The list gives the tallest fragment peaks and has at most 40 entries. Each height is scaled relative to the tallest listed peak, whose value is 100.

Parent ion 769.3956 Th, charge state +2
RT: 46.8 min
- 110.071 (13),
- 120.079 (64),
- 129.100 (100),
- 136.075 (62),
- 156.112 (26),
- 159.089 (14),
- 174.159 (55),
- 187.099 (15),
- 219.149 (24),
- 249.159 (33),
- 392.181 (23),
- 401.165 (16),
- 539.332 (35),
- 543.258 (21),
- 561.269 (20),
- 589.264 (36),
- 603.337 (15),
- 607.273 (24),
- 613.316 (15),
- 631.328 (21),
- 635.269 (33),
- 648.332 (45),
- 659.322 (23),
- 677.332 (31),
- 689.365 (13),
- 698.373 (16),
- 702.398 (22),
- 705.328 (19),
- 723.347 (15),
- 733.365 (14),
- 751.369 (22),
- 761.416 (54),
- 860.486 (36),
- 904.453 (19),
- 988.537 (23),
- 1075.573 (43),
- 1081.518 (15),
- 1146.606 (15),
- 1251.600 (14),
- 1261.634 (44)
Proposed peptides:
- YLDASQVLGEVSTR (confidence 99%)
Mods: none | Precursor mass error: -1.1 ppm | Cleavages seen: 7 of 13 | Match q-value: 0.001 | Measured neutral mass: 1536.777 Da | Order not shown by the fragments: Y1-L2, G9-R14
Fragment assignments: immonium Y (136.075) | a2 (249.159) | b3 (392.181) | y12 2+ (631.328) | y6 (648.332) | y7 (761.416) | y8 (860.486) | y9 (988.537) | y10 (1075.573) | y11 (1146.606) | y12 (1261.634)

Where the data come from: Enzymatic digestion was performed using trypsin.